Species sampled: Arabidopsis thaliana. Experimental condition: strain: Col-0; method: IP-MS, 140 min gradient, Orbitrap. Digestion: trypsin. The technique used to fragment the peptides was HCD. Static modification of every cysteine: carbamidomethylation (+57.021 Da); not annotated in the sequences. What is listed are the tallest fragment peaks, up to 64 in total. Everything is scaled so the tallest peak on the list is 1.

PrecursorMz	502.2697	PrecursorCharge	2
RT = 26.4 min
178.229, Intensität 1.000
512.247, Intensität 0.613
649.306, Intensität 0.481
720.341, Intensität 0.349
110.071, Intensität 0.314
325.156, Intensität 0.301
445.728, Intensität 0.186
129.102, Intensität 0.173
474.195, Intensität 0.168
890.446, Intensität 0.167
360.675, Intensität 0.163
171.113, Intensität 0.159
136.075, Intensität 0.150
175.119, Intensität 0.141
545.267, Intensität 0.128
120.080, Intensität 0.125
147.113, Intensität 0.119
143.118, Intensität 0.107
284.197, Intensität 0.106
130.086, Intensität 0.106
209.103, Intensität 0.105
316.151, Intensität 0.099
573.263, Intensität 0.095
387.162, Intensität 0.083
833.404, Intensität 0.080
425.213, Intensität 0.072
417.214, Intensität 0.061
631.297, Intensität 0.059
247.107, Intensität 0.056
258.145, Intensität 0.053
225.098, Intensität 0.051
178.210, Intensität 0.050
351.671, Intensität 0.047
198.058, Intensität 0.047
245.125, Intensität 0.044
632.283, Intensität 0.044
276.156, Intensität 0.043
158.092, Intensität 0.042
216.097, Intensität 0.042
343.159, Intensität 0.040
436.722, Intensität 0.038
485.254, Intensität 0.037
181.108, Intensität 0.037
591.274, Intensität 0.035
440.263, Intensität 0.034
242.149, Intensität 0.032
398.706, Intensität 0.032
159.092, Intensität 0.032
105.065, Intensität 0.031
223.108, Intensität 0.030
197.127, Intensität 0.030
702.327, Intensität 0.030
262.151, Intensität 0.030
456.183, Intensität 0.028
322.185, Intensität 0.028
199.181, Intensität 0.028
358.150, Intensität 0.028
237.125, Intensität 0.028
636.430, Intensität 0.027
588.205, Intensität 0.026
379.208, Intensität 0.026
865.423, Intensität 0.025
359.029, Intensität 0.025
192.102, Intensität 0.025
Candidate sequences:
1. LGLAHSYSR [99%]
Modified residues: none
Theoretical neutral mass: 1002.5247 Da
Intensity explained: 58%
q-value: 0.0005
Stretches of unproven order: none
What each peak is: imm H 110.071 | imm Y 136.075 | a2 143.118 | y1-NH3 158.092 | b2 171.113 | y1 175.119 | int. AH-CO 181.108 | int. AH 209.103 | int. HS 225.098 | int. GLA 242.149 | y2-NH3 245.125 | y2 262.151 | b3 284.197 | y5-H2O²⁺ 316.151 | int. LAH 322.185 | y5²⁺ 325.156 | y6-H2O²⁺ 351.671 | y6²⁺ 360.675 | int. GLAH 379.208 | y7²⁺ 417.214 | y3 425.213 | y8-H2O²⁺ 436.722 | y8²⁺ 445.728 | y4 512.247 | y5-H2O 631.297 | y5-NH3 632.283 | y5 649.306 | y6-H2O 702.327 | y6 720.341 | y8 890.446